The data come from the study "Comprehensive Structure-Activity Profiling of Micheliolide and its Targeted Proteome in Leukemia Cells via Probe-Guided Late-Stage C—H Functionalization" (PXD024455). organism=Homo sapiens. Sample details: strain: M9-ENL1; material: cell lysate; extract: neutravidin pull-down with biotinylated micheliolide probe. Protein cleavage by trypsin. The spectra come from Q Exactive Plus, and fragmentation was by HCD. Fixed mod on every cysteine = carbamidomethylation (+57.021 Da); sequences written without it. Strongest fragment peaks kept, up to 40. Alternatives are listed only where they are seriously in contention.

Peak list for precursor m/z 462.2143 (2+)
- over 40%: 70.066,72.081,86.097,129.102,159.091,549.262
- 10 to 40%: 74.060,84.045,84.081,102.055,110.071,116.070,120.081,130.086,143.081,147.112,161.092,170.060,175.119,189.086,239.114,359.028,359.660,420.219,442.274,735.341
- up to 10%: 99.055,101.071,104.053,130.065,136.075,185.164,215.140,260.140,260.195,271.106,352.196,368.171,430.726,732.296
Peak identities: immonium T 74.060, immonium E-H2O 84.045, immonium E 102.055, immonium W 159.091, a2 161.092, y1 175.119, b2 189.086, y6-NH3++ 359.660, y6++ 368.171, y4 420.219, y5 549.262, y6 735.341
Peptide: STWESASR
Confidence: firm
Other candidates: none
Monoisotopic mass: 922.4145 Da
Mass error: -0.4 ppm
Cleavages seen: 4 of 7
From protein: WD repeat- and FYVE domain-containing protein 4 (WDFY4, Q6ZS81)
Organism: Homo sapiens
Neutral mass: 922.414 Da
Residues whose order the peaks leave open: S1-T2, S5-S7